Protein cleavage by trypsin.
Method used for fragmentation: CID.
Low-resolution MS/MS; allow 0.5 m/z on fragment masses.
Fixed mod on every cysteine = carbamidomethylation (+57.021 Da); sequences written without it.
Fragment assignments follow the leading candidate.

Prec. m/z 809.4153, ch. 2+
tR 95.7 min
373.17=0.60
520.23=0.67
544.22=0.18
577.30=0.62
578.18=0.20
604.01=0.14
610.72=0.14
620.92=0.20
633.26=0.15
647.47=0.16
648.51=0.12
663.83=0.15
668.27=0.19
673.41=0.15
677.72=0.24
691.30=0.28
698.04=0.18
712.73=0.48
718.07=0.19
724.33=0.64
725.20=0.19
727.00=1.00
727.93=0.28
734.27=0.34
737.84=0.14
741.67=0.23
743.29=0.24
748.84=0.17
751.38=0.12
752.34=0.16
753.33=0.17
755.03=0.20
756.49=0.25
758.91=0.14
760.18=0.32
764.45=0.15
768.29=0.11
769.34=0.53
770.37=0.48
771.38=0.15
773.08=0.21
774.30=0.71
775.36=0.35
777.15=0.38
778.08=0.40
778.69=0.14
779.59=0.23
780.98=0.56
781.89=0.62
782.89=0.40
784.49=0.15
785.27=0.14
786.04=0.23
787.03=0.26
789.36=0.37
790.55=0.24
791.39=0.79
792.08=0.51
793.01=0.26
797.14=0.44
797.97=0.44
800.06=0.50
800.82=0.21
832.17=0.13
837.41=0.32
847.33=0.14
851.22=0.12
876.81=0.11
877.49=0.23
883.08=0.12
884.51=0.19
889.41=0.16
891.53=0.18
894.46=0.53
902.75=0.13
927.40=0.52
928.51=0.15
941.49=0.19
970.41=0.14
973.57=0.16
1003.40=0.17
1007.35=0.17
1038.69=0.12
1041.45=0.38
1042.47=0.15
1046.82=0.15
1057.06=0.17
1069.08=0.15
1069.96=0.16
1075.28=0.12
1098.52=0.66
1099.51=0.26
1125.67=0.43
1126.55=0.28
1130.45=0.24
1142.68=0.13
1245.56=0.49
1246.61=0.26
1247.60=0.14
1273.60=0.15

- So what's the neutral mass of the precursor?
  1616.816 Da, found by subtracting 1.00728 from the m/z and multiplying the difference by 2.

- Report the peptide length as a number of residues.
  15 residues long.

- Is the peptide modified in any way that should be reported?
  Yes, list cyclisation to pyroglutamate on the N-terminus.

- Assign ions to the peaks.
  y3 +PTR 373.17, y4 +F 520.23, y5 +G 577.30, y6 +F 724.33, y7 +L 837.41, b7 668.27, b9 +IL 894.46, b10 +F 1041.45, b11 +G 1098.52, b12 +F 1245.56, y5 iso1 578.18, y6 iso1 725.20, b10 iso1 1042.47, b11 iso1 1099.51, b12 iso1 1246.61

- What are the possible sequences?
  1. (pyro)-QLAEADGILFGFPTR, almost certain, 99%

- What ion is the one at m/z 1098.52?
  m/z 1098.52 = b11; the first 11 residues (QLAEADGILFG), charge 1+.

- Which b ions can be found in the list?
  b7, b9, b10, b11 and b12.

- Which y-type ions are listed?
  y3, y4, y5, y6 and y7.

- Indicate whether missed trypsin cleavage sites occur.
  There are none.